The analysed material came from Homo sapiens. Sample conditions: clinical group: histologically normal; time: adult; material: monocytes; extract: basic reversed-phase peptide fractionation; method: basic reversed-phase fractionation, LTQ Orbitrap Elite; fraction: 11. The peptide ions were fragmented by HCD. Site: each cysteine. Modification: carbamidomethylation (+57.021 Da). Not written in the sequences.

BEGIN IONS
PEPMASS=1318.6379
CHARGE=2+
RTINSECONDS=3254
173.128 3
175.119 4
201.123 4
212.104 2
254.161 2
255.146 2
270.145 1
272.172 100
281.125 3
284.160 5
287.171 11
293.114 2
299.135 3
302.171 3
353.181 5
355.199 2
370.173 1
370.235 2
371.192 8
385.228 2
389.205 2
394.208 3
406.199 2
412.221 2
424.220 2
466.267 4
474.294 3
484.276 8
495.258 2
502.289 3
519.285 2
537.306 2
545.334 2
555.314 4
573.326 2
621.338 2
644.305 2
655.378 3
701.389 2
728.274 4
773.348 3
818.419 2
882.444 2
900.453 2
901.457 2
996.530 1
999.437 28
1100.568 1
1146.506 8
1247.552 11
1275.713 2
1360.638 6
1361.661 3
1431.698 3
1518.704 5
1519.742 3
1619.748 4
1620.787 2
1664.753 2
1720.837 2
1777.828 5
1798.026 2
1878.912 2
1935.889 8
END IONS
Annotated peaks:
| m/z | ion |
|---|---|
| 175.12 | y1 +R |
| 272.17 | y2 +P |
| 644.31 | y5 +QED |
| 773.35 | y6 +E |
| 999.44 | y8 +PE |
| 1146.51 | y9 +F |
| 1247.55 | y10 +T |
| 1360.64 | y11 +I |
| 1518.70 | y13 +SA |
| 1619.75 | y14 +T |
| 1777.83 | y16 +GT |
| 1935.89 | y18 +GT |
| 201.12 | b2 +SL |
| 302.17 | b3 +T |
| 389.21 | b4 +S |
| 502.29 | b5 +L |
| 573.33 | b6 +A |
| 701.39 | b7 +Q |
| 254.16 | y2-H2O |
| 255.15 | y2-NH3 |
| 370.17 | y3-NH3 |
| 284.16 | b3-H2O |
| 371.19 | b4-H2O |
| 484.28 | b5-H2O |
| 555.31 | b6-H2O |
| 1100.57 | b12-H2O |
| 173.13 | a2 |
| 474.29 | a5 |
| 728.27 | int(PEEQED) |
Putative IDs: {"SLTSLAQGTGTTSAITFPEEQEDPR": "almost certain"}
PTMs: none | Elemental formula: C111H178N30O44 | Backbone bonds with an ion: 17 of 24 | Species: Homo sapiens | Neutral mass: 2635.261 Da | Stretches of unproven order: S1-L2, G8-T9, G10-T11, S13-A14, P18-E19, Q21-D23